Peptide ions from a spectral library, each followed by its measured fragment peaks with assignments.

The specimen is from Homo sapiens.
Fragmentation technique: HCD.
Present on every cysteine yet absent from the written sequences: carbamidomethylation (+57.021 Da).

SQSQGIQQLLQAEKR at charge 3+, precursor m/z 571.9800
(113.626 2)|(116.412 2)|(120.081 37)|(129.102 22)|(129.857 2)
(130.086 6)|(136.076 19)|(142.713 3)|(142.799 3)|(147.113 6)
(157.426 3)|(164.034 7)|(175.119 17) = y1|(181.061 43)|(186.091 5)
(198.088 8) = b2-H2O|(199.072 26) = b2-NH3|(215.140 5)|(216.078 5)|(216.098 100) = b2
(243.109 5)|(243.133 8)|(249.123 29)|(257.124 4) = int(QQ)|(262.140 17)
(267.116 29)|(268.092 6)|(277.119 23)|(285.132 6)|(303.214 26) = y2
(312.138 5)|(344.044 4)|(358.166 4)|(369.194 5)|(432.254 5) = y3
(461.205 4)|(492.192 5)|(503.293 16) = y4|(508.189 8)|(512.679 4)
(563.734 7)|(607.220 30)|(631.352 16) = y5|(642.379 5) = y11(2+)|(659.566 5)
(661.311 7)|(744.436 22) = y6|(749.920 56) = y13(2+)|(857.521 8) = y7|(918.360 6)
(985.584 5) = y8|(1015.380 7)|(1104.918 5)|(1113.648 7)|(1196.438 8)
Certainty: almost certain

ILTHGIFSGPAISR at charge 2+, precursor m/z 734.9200
(120.081 6) = immonium F|(129.103 5)|(133.086 7)|(147.112 3)|(172.073 3)
(175.119 9) = y1|(195.088 9) = int(HG)|(199.180 12) = a2|(211.120 5) = int(TH-CO)|(217.135 5)
(227.175 10) = b2|(228.135 3)|(239.114 15) = int(TH)|(245.129 8) = y2-NH3|(262.153 4) = y2
(296.136 7) = int(THG)|(308.175 6) = int(HGI)|(395.231 4)|(409.220 6) = y8-NH3(2+)|(419.281 5)
(437.217 4)|(437.289 9) = a4|(447.272 3) = b4-H2O|(465.279 7) = b4|(494.306 6) = a5
(504.295 2) = b5-H2O|(522.304 17) = b5|(523.315 5)|(543.327 6) = y5|(556.290 2)
(562.310 4) = y11-H2O(2+)|(571.309 59) = y11(2+)|(582.305 5)|(584.819 4)|(595.306 7)
(600.347 13) = y6|(607.398 4)|(612.833 5) = y12-H2O(2+)|(621.833 28) = y12(2+)|(635.386 11) = b6
(669.371 4) = y7-H2O|(678.379 13) = y13(2+)|(687.379 24) = y7|(698.387 8)|(702.385 5)
(703.379 2)|(712.355 4)|(717.417 4)|(725.924 8)|(726.417 16)
(782.461 4) = b7|(815.472 3)|(834.446 58) = y8|(885.509 5)|(947.532 23) = y9
(968.519 46)|(1004.551 100) = y10|(1041.655 4)|(1042.632 4)|(1094.613 9) = b11
(1141.610 20) = y11|(1207.719 4)|(1208.694 3)|(1242.663 14) = y12
Certainty: almost certain